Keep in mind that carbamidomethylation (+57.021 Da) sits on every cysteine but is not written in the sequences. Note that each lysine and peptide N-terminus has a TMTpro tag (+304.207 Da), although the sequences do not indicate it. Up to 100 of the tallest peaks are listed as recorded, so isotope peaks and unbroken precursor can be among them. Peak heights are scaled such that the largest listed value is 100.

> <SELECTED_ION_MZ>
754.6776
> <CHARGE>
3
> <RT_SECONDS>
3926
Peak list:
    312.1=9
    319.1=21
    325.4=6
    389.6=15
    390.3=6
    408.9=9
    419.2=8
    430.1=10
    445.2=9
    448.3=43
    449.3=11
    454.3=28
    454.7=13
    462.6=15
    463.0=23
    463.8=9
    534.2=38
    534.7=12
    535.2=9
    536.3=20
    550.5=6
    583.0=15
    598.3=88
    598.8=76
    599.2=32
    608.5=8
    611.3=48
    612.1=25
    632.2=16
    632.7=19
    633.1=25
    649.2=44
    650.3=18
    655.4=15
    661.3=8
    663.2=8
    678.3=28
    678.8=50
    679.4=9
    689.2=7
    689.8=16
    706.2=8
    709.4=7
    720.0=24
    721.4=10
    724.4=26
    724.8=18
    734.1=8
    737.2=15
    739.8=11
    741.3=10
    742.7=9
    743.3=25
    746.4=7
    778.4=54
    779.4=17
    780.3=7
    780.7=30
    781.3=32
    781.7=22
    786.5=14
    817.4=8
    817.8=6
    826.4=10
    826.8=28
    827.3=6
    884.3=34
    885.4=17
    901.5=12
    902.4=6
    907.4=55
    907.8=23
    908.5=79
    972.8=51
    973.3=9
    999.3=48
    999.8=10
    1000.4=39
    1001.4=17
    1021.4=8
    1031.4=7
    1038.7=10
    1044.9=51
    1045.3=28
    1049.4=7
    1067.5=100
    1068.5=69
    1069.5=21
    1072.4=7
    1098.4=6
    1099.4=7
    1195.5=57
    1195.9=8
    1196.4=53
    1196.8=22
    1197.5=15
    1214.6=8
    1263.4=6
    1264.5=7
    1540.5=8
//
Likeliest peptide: ACIEECPVDCIYEGSR [99%]
Formula: C87[13C]7H149N23[15N]2O33S3 | Monoisotopic mass: 2261.0087 Da | Intensity explained: 50% | Bond coverage: 13 of 15 | Source protein: Ferredoxin (KY5_5241, A0A291QEX3) | Protein positions: 16-31 | Neutral mass: 2261.011 Da
What each peak is:
319.1,y3
430.1,y4-18
448.3,y4
449.3,y4 isotope
534.2,b6(2+)
536.3,b2
598.3,y10(2+)
611.3,y5
612.1,y5 isotope
632.2,b8(2+)
649.2,b3
650.3,b3 isotope
678.3,y11(2+)
689.8,b9(2+)
706.2,y6-18
724.4,y6
743.3,y12(2+)
778.4,b4
779.4,b4 isotope
817.4,b11-18(2+)
826.4,b11(2+)
884.3,y7
885.4,y7 isotope
907.4,b5
907.8,b12(2+)
972.8,b13(2+)
999.3,y8
1044.9,b15(2+)
1049.4,b6-18
1067.5,b6
1068.5,b6 isotope
1098.4,y9
1195.5,y10

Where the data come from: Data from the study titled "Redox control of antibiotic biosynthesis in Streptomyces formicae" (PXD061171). Sampled organism(s): Streptomyces formicae. Sample details: material: whole-cell biomass; medium: SFM agar; time: 5 days growth. Peptides were generated by digestion with trypsin. Spectra were recorded on Orbitrap Eclipse using CID fragmentation. Fragments were measured at unit resolution, so match them within 0.5 m/z.